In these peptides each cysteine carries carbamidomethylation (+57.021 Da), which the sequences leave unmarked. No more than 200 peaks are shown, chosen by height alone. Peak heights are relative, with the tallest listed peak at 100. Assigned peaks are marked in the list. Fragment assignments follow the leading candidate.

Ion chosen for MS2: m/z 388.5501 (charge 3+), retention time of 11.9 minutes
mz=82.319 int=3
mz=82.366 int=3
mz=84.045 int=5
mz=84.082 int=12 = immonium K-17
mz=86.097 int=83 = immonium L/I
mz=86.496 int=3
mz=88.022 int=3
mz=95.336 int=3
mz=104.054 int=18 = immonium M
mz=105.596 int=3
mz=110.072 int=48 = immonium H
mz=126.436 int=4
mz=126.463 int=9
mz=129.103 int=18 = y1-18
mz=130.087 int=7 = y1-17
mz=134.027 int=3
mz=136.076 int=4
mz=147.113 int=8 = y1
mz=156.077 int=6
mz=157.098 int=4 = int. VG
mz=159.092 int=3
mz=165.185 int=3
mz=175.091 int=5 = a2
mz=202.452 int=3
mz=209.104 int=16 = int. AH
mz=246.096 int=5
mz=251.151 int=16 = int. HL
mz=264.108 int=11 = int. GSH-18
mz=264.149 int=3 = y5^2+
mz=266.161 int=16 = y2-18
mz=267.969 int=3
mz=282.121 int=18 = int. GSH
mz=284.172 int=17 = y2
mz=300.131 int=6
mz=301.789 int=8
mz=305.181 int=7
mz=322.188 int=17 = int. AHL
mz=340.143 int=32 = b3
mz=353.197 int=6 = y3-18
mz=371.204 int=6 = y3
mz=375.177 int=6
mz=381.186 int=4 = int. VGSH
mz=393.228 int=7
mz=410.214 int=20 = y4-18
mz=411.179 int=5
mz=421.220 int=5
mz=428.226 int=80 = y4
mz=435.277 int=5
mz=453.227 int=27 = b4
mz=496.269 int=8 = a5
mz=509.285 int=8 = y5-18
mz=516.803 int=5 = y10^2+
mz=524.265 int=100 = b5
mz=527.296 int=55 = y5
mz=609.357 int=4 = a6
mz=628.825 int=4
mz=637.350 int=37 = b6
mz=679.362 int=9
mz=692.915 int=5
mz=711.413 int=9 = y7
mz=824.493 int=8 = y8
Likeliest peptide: MAHLAIVGSHK
Conf.: 99%
Alternatives: none close
PTMs: none
Calculated mass: 1162.6281 Da
Explained intensity: 85%
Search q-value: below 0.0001
Protein: Alpha-1,4 glucan phosphorylase (SMACR_09126, A0A8S8ZGG3)
Location: 491-501
Observed mass: 1162.628 Da
Residues the ladder does not order: A2-H3

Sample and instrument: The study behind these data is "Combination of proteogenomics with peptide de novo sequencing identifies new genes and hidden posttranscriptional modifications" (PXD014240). The sample material stems from Sordaria macrospora. The sample: strain: R19027 (wild type); genotype: wild type; genome: PRJNA391581; material: mycelium; time: 7 days; medium: BMM liquid medium; method: trypsin digestion, pH 8. The sample was digested using trypsin.